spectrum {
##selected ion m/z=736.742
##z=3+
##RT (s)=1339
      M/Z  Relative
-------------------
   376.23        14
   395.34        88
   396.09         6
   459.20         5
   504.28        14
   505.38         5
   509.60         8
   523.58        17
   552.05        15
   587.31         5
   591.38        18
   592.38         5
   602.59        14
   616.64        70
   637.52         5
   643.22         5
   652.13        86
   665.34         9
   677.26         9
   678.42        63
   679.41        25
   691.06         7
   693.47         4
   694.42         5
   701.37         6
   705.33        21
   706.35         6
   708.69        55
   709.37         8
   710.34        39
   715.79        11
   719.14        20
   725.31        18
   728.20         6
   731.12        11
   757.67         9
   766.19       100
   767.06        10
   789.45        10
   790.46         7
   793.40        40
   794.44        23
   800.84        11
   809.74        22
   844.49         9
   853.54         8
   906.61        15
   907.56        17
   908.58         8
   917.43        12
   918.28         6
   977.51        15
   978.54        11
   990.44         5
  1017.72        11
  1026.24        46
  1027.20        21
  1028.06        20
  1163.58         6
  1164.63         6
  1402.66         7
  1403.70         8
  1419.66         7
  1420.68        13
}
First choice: (+229.16)-K(+229.16)SDQQGEALDSSQK(+229.16)
Reliability: near certain, 99%
Modifications: a TMT 6/10/11-plex tag on the N-terminus, a TMT 6/10/11-plex tag on K1 and a TMT 6/10/11-plex tag on K14
Formula: C84[13C]12H161N22[15N]3O33
Share of listed intensity explained: 69%
Bond coverage: 12 of 13
Protein: Leucine-rich repeat flightless-interacting protein 1 (LRRFIP1, Q32MZ4)
Organism: Homo sapiens
Order taken from the database: S2-D3
What each peak is: y1 at 376.23, b3++ at 395.34, b4++ at 459.20, y2 at 504.28, y2 iso1 at 505.38, b5++ at 523.58, b6++ at 552.05, b1 at 587.31, y3 at 591.38, y3 iso1 at 592.38, b7++ at 616.64, y10-H2O++ at 637.52, b8++ at 652.13, y4 at 678.42, y4 iso1 at 679.41, y11-H2O++ at 701.37, b9++ at 708.69, y11++ at 710.34, precursor-H2O+++ at 731.12, b10++ at 766.19, b3 at 789.45, y5 at 793.40, y5 iso1 at 794.44, b11++ at 809.74, y6 at 906.61, b13++ or b4 at 917.43, y7 at 977.51, y7 iso1 at 978.54, y9 at 1163.58, y9 iso1 at 1164.63, y11-NH3 at 1402.66, y11 at 1419.66

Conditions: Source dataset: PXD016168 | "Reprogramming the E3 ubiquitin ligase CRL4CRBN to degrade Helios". Sampled organism(s): Homo sapiens. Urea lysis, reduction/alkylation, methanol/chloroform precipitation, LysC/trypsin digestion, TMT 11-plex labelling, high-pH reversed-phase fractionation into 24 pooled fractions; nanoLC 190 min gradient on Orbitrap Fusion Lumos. Recorded for this sample: run type: fraction series; strain: Jurkat; material: cells; health: T-cell acute lymphoblastic leukemia cell line; time: 4 hours; tmt channels: vehicle (DMSO) x3, ALV1 1 µM, ALV2 1 µM; fraction: 7. The digest was prepared with trypsin. Recorded with CID fragmentation (instrument: Orbitrap Fusion Lumos). Low-resolution MS/MS; allow 0.5 m/z on fragment masses.